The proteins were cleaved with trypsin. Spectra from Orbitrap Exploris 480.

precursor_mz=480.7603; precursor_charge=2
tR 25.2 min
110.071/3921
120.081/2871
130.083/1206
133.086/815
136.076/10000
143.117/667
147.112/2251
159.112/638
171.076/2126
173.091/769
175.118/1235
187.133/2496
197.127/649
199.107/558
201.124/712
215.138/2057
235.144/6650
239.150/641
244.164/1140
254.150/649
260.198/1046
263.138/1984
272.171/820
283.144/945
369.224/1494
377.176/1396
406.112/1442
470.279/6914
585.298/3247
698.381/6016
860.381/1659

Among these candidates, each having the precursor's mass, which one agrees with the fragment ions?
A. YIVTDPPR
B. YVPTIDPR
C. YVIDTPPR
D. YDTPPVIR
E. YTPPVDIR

The answer is YVIDTPPR, option C.

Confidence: 99%
Peak labels:
136.076  Imm-Y
175.118  y1
199.107  int. TP
235.144  a2
263.138  b2
272.171  y2
369.224  y3
585.298  y5
698.381  y6